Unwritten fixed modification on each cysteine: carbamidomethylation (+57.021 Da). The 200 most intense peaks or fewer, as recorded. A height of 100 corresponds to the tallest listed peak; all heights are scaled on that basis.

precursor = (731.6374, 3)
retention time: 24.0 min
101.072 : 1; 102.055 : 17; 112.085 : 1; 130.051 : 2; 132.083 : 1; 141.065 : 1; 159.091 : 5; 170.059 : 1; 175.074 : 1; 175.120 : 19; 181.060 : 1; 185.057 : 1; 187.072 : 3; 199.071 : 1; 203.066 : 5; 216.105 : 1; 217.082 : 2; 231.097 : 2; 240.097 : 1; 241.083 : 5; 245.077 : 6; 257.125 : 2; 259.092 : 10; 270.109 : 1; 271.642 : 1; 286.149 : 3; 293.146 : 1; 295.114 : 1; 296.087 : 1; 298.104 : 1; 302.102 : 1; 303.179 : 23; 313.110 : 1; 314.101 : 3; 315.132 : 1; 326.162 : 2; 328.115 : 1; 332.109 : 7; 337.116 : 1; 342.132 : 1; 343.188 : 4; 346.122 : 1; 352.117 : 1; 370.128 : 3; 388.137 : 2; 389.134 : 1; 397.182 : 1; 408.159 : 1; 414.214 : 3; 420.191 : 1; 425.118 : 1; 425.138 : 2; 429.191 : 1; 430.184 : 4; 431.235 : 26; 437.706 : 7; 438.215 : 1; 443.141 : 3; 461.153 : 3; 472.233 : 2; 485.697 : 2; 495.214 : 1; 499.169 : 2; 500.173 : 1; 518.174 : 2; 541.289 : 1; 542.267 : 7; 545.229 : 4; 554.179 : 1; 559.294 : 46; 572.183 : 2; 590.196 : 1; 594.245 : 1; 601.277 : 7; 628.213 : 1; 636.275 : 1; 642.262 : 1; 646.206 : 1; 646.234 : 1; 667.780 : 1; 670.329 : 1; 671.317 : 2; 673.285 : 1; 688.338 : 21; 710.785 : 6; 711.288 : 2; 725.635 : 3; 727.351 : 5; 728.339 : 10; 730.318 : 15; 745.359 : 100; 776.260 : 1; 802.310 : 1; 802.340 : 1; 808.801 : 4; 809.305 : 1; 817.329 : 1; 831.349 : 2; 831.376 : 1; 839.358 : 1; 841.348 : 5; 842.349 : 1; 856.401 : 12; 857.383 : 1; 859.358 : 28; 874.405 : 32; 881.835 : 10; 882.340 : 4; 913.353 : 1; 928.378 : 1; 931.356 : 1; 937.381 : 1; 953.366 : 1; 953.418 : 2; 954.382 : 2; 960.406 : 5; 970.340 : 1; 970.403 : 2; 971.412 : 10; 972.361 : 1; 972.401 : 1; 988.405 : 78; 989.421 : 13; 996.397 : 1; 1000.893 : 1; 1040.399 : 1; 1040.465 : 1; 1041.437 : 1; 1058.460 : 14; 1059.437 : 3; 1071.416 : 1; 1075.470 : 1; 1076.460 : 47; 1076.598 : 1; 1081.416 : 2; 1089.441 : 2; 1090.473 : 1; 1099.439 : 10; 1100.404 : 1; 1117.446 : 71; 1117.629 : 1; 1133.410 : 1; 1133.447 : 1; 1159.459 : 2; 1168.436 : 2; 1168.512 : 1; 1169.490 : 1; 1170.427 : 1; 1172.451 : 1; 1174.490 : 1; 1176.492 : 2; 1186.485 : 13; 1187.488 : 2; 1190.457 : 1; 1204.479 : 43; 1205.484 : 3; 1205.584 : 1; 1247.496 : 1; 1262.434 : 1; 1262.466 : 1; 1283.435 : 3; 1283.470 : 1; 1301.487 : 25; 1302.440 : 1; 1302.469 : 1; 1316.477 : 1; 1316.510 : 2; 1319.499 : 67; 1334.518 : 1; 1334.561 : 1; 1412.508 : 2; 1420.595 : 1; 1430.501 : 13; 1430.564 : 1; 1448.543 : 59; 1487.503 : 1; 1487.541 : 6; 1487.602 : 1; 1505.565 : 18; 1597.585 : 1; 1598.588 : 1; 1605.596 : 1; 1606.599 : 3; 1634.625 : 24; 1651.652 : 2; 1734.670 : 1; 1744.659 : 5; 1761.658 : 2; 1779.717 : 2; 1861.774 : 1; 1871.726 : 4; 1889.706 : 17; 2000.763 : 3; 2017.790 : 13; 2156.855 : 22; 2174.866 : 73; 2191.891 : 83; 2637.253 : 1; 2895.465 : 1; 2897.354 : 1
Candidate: WREEEEEESDEGEQQQR
Estimated confidence: moderate, 80%
Next best: RWEEEEEESDEGEQQQR (very low, 15%)
Observed mass: 2191.890 Da
Peak annotations, taking the likeliest candidate: {"175.12": "y1 +R", "303.18": "y2 +Q", "431.24": "y3 +Q", "559.29": "y4 +Q", "688.34": "y5 +E", "745.36": "y6 +G", "874.41": "y7 +E", "437.71": "y7²⁺", "989.42": "y8 +D", "495.21": "y8²⁺", "1076.46": "y9 +S", "1334.56": "y11 +EE", "667.78": "y11²⁺", "343.19": "b2 +WR", "472.23": "b3 +E", "601.28": "b4 +E", "859.36": "b6 +EE", "430.18": "b6²⁺", "988.41": "b7 +E", "1117.45": "b8 +E", "1204.48": "b9 +S", "1319.50": "b10 +D", "1448.54": "b11 +E", "1505.57": "b12 +G", "1634.63": "b13 +E", "881.84": "b14²⁺ +Q", "286.15": "y2-NH3", "414.21": "y3-NH3", "541.29": "y4-H2O", "542.27": "y4-NH3", "271.64": "y4-NH3²⁺", "670.33": "y5-H2O", "671.32": "y5-NH3", "727.35": "y6-H2O", "728.34": "y6-NH3", "856.40": "y7-H2O", "857.38": "y7-NH3", "429.19": "y7-NH3²⁺", "971.41": "y8-H2O", "972.40": "y8-NH3", "1058.46": "y9-H2O", "1059.44": "y9-NH3", "594.25": "y10-H2O²⁺", "326.16": "b2-NH3", "841.35": "b6-H2O", "970.40": "b7-H2O", "485.70": "b7-H2O²⁺", "1099.44": "b8-H2O", "1100.40": "b8-NH3", "1186.49": "b9-H2O", "1301.49": "b10-H2O", "1302.47": "b10-NH3", "1487.54": "b12-H2O", "808.80": "b13-H2O²⁺", "1744.66": "b14-H2O", "2000.76": "b16-H2O", "1000.89": "b16-H2O²⁺", "960.41": "a7", "725.64": "parent-H2O³⁺", "185.06": "int SD-H2O", "187.07": "int EG", "199.07": "int ES-H2O", "203.07": "int SD", "217.08": "int ES", "231.10": "int EE-CO", "241.08": "int EE-H2O", "245.08": "int DE", "257.13": "int QQ", "259.09": "int EE", "314.10": "int ESD-H2O", "315.13": "int GEQ", "332.11": "int ESD", "370.13": "int EEE-H2O", "388.14": "int EEE", "389.13": "int SDEG", "461.15": "int EESD", "101.07": "Q immonium", "102.06": "E immonium", "159.09": "W immonium", "809.31": "b13-H2O²⁺ iso1", "842.35": "b6-H2O iso1", "882.34": "b14²⁺ iso1", "1187.49": "b9-H2O iso1", "1205.48": "b9 iso1"}

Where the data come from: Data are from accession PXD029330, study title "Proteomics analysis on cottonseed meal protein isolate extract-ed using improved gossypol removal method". Derived from Gossypium hirsutum. The sample: material: cottonseed meal protein isolate; treatment: gossypol removal (phosphoric acid in ethanol). Enzyme used for proteolysis: trypsin. MS used: TripleTOF 6600.